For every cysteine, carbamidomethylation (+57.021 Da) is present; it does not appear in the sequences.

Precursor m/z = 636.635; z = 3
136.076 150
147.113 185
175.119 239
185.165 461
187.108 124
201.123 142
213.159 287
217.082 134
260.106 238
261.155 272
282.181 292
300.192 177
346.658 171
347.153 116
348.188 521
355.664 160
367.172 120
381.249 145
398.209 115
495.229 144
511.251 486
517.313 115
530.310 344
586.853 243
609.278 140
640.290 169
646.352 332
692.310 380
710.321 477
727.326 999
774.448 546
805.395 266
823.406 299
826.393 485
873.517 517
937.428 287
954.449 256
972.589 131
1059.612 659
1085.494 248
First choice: TQHQNTIMQVSEYSGGK 99%
Mods: none | Molecular formula: C79H126N24O29S | Theoretical neutral mass: 1906.8843 Da | Bonds covered: 13 of 16 | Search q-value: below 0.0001 | Measured neutral mass: 1906.883 Da
Labelled peaks: 147.113 (y1) | 261.155 (y3) | 348.188 (y4) | 511.251 (y5) | 640.290 (y6) | 727.326 (y7) | 826.393 (y8) | 1085.494 (y10) | 367.172 (b3) | 495.229 (b4) | 609.278 (b5) | 710.321 (b6) | 355.664 (b6 2+) | 823.406 (b7) | 954.449 (b8) | 187.108 (y2-NH3) | 692.310 (b6-H2O) | 346.658 (b6-H2O 2+) | 347.153 (b6-NH3 2+) | 805.395 (b7-H2O) | 937.428 (b8-NH3) | 217.082 (internal SE) | 260.106 (internal MQ) | 136.076 (imm. Y)

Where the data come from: The sample was taken from Dreissena polymorpha. Protein digestion was performed with trypsin. Spectrometer: Q Exactive.